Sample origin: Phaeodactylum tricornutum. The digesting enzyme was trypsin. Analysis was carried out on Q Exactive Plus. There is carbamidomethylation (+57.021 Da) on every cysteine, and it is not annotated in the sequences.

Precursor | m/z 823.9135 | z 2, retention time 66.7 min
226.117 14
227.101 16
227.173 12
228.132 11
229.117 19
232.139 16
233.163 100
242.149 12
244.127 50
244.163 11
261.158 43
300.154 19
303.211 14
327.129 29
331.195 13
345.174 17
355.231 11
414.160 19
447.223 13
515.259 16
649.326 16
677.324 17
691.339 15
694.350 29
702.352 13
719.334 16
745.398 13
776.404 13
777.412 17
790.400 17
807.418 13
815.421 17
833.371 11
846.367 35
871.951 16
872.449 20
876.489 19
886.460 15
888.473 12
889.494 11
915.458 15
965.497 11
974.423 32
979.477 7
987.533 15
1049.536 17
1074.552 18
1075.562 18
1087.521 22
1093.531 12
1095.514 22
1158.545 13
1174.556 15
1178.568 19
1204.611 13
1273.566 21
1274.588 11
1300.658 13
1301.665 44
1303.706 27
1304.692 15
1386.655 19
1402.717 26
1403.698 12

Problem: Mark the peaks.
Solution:
mz,ion
232.139,y2
846.367,y7
974.423,y8
1158.545,y10
1273.566,y11
1386.655,y12
261.158,b2
888.473,b8
233.163,a2
300.154,internal-LDA
414.160,internal-SYY
447.223,internal-FLDA

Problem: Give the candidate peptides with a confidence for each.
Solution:
1) IFLDALQSYYNSGR (secure)

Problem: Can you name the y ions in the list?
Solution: y2, y7, y8, y10, y11 and y12.

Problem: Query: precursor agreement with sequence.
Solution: Theory gives m/z 823.9123; the error is then +1.5 ppm.

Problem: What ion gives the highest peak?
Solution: m/z 233.163 is identified as a2, representing the first 2 residues (IF), charge 1+, minus CO.